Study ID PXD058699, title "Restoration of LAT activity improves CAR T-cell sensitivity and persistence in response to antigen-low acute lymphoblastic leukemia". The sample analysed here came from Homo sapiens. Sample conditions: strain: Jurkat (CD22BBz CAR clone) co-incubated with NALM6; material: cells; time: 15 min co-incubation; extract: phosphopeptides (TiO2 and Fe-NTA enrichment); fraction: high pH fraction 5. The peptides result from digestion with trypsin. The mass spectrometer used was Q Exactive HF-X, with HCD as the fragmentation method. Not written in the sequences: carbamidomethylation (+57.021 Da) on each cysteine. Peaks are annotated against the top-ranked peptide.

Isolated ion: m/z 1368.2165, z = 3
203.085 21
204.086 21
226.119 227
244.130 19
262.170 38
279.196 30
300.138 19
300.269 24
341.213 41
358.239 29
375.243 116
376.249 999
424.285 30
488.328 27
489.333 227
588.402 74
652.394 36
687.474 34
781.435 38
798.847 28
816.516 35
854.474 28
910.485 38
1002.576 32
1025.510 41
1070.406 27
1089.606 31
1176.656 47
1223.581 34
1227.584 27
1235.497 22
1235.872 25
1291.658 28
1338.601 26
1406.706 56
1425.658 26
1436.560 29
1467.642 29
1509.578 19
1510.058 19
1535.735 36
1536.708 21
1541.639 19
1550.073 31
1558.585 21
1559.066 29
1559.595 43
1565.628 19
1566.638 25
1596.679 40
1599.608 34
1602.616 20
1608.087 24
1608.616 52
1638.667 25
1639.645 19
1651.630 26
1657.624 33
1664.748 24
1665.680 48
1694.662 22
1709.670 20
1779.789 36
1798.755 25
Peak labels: 376.249 = y3 | 489.333 = y4 | 226.119 = PQ internal | 588.402 = y5 | 1406.706 = y13 | 1176.656 = y11 | 262.170 = y2-NH3 | 1535.735 = y14 | 652.394 = PPPK[Label:2H(4)]EV internal | 1779.789 = y16 | 816.516 = y7 | 687.474 = y6 | 1002.576 = y9 | 1089.606 = y10 | 424.285 = PPPK[Label:2H(4)] internal | 279.196 = y2 | 358.239 = y3-H2O | 1291.658 = y12 | 854.474 = b8 | 1227.584 = b11 | 1425.658 = b13-H3PO4 | 1638.667 = b14 | 1798.755 = b16-H3PO4 | 203.085 = b2 | 300.138 = b3
Best candidate: MAPPPK[Label:2H(4)]EVEEDS[Phospho]EDEEMS[Phospho]EDEEDDSSGEEVVIPQK[Label:2H(4)] (0.99)
PTMs: a SILAC label on K6, phosphorylation on S12, phosphorylation on S18 and a SILAC label on K35 | Molecular formula: C160H242[2H]8N38O79P2S2 | Intensity explained: 65% | Backbone bonds with an ion: 18 of 34 | Protein: Nucleolin (NCL, P19338) | Protein positions: 17-51 | Residues the ladder does not order: M1-A2, P4-V8, E9-D11, S12-D14, E15-E19, D20-E21, G27-E28, Q34-K35